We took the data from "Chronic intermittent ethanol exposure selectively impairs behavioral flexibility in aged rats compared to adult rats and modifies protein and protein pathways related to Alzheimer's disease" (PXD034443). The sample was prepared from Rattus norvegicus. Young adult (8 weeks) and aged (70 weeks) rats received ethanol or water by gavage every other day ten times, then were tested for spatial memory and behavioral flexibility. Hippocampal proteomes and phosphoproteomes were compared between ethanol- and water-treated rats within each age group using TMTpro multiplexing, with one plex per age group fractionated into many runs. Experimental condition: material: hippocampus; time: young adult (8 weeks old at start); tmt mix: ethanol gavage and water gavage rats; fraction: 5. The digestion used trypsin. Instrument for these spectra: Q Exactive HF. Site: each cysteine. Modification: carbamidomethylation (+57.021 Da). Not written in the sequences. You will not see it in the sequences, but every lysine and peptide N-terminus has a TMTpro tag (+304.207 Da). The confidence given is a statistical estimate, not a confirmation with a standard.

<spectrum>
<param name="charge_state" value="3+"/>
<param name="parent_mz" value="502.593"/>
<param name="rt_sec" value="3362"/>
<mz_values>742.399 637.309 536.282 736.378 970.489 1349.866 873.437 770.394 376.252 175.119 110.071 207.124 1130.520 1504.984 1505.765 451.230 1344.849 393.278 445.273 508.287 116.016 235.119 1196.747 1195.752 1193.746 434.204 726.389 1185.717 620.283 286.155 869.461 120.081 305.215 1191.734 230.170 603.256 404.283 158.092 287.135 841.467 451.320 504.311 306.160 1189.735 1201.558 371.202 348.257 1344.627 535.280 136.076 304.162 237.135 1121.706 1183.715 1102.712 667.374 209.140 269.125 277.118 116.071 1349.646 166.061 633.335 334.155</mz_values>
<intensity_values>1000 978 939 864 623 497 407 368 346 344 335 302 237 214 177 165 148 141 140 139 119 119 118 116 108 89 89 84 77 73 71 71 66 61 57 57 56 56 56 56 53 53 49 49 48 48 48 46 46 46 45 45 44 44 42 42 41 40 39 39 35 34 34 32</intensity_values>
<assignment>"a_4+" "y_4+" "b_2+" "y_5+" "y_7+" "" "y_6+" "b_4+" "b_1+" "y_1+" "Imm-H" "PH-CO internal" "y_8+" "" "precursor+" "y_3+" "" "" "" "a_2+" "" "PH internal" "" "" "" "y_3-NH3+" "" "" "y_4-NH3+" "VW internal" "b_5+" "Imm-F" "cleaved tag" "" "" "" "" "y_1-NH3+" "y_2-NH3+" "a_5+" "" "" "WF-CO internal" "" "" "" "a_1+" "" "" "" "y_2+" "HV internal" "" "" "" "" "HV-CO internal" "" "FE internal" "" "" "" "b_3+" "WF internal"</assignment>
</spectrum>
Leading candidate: ACPHVWFER
Match probability: 99%
Calculated mass: 1504.7570 Da
Bond coverage: 8 of 8
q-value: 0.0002
Neutral mass: 1504.757 Da